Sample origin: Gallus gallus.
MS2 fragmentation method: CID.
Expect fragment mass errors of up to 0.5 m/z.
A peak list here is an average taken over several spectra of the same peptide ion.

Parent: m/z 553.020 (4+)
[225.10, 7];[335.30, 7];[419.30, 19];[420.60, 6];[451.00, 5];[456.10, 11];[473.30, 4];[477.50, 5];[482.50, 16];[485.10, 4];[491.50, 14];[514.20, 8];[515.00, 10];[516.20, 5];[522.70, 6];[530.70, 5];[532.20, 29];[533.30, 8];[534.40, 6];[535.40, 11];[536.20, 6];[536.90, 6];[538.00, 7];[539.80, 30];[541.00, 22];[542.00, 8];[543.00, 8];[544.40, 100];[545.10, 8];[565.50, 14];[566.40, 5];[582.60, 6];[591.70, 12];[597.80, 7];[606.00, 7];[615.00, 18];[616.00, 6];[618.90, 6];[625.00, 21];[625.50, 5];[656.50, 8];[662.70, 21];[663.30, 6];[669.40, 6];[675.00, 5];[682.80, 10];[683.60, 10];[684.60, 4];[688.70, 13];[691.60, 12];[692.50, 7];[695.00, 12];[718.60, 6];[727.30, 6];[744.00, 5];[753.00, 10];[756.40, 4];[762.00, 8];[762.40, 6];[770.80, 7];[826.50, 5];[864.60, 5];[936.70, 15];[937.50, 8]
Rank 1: HSIGSSTSSHVTGAGSSHLGTGGK (99%)
Chemical formula: C89H145N31O35
Calculated mass: 2208.0519 Da
Bonds covered: 13 of 23
Protein's organism: Gallus gallus
Residues the ladder does not order: G4-S5, S6-S9, G13-S16, G20-G23
Labelled peaks: 532.20 [y6] | 662.70 [y22+++] | 625.00 [y21+++] | 419.30 [y5] | 615.00 [y14++] | 482.50 [b5 or b10-H2O++] | 936.70 [y21++] | 491.50 [b10++] | 565.50 [y13++] | 688.70 [b23+++] | 691.60 [y23+++] | 456.10 [y15+++] | 515.00 [y12++] | 533.30 [y6 isotope] | 225.10 [b2] | 669.40 [y7] | 864.60 [y19++] | 756.40 [y8]